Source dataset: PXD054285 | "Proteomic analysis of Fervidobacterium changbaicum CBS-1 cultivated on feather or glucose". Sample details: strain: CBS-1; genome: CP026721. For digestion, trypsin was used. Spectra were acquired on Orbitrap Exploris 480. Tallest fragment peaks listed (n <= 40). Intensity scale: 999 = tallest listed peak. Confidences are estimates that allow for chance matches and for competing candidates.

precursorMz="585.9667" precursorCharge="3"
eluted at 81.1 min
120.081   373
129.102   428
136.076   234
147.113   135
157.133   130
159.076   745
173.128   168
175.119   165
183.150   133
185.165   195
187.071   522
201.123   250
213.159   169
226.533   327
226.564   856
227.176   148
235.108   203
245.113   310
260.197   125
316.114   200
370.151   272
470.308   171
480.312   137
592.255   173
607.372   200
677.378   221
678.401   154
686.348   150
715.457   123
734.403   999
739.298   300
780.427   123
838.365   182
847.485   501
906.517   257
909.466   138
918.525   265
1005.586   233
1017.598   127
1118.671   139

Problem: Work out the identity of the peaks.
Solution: 147.113 (y1), 260.197 (y2), 677.378 (y7), 734.403 (y8), 847.485 (y9), 918.525 (y10), 1017.598 (y11), 187.071 (b2), 316.114 (b3), 592.255 (b5), 739.298 (b6), 838.365 (b7), 129.102 (y1-H2O), 201.123 (y4-NH3++), 159.076 (a2), 136.076 (immonium Y)

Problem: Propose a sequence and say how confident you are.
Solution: DAEYIM(+15.99)VALGSTAGTIK (prob. 99%)